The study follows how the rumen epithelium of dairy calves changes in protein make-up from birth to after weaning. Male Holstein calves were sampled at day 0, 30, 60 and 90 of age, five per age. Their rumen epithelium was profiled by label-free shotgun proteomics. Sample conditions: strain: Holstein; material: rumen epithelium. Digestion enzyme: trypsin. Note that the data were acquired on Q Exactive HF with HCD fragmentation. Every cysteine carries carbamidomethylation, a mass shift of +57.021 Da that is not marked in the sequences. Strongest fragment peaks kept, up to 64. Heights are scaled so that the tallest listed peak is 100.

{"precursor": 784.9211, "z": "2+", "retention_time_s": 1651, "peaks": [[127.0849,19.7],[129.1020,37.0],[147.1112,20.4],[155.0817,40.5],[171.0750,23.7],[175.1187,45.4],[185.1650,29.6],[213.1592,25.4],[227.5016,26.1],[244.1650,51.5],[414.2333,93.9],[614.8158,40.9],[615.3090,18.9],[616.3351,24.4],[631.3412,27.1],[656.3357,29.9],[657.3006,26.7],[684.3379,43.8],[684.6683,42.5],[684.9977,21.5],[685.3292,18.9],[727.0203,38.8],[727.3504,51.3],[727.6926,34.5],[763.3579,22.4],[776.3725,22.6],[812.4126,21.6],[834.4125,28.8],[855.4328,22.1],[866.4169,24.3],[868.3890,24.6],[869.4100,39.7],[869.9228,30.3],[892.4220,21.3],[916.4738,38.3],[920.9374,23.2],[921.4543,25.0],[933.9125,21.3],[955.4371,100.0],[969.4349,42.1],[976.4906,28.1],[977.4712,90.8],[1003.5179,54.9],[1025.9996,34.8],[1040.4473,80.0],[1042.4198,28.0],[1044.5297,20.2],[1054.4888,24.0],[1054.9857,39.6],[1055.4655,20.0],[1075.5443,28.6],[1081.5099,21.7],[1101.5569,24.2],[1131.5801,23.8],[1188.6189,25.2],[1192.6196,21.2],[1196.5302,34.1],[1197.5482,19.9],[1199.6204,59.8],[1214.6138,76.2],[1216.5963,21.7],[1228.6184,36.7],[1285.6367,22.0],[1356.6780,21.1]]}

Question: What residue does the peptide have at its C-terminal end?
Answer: Arginine [R].

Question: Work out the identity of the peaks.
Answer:
ion	m/z
y(1) +R	175.1187
y(5)	616.3351
y(8) +SNV	916.4738
y(9) +S	1003.5179
y(11) +GA	1131.5801
y(12) +P	1228.6184
y(12)^2	614.8158
y(13) +G	1285.6367
y(14) +A	1356.6780
b(2) +VL	213.1592
y(7)-NH3	812.4126
a(2)	185.1650

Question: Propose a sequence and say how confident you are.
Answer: VLAGPGASSNVAELQR
Match confidence: 0.99
Competing matches: none close